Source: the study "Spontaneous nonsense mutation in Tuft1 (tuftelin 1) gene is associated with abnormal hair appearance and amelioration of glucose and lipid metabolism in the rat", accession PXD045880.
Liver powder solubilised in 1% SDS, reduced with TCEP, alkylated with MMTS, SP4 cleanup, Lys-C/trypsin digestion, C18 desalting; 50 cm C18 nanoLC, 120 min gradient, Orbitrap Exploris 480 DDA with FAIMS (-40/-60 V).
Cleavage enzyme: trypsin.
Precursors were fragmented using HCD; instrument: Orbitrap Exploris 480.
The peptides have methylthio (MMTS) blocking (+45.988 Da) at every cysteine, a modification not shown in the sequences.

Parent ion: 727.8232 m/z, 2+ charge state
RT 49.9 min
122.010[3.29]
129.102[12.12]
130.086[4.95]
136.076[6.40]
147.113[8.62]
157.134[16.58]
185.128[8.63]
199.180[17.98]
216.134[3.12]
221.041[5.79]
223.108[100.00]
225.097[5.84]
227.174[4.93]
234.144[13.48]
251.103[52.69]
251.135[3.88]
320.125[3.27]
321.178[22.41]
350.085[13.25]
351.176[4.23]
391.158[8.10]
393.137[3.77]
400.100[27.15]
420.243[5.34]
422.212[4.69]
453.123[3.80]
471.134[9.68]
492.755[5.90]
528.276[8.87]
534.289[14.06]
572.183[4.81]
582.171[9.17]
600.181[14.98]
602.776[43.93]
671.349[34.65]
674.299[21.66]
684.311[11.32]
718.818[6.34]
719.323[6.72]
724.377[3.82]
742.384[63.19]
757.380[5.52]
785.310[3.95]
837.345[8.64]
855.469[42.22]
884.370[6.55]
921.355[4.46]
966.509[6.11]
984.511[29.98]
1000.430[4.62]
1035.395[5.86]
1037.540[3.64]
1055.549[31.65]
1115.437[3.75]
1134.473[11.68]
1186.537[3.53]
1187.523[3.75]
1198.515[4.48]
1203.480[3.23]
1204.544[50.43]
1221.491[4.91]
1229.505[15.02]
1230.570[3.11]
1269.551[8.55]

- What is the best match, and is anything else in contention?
  #1 SYCAEIAHNVSSK (prob. 99%)

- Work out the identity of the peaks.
  147.113 [y1+]; 234.144 [y2+]; 321.178 [y3+]; 420.243 [y4+]; 534.289 [y5+]; 671.349 [y6+]; 742.384 [y7+]; 855.469 [y8+]; 984.511 [y9+]; 492.755 [y9++]; 1055.549 [y10+]; 528.276 [y10++]; 1204.544 [y11+]; 602.776 [y11++]; 684.311 [y12++]; 251.103 [b2+]; 400.100 [b3+]; 471.134 [b4+]; 600.181 [b5+]; 921.355 [b8+]; 1035.395 [b9+]; 1134.473 [b10+]; 1221.491 [b11+]; 129.102 [y1-H2O+]; 130.086 [y1-NH3+]; 216.134 [y2-H2O+]; 724.377 [y7-H2O+]; 966.509 [y9-H2O+]; 1037.540 [y10-H2O+]; 1186.537 [y11-H2O+]; 1187.523 [y11-NH3+]; 453.123 [b4-H2O+]; 582.171 [b5-H2O+]; 1203.480 [b11-H2O+]; 223.108 [a2+]; 572.183 [a5+]; 718.818 [precursor-H2O++]; 157.134 [internal-IA-CO]; 185.128 [internal-IA]; 221.041 [internal-CA]; 350.085 [internal-CAE]; 351.176 [internal-HNV]; 422.212 [internal-AHNV]; 136.076 [imm Y]; 719.323 [precursor-H2O++ isotope]

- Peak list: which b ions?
  b2, b3, b4, b5, b8, b9, b10 and b11.

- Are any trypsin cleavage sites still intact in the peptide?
  No.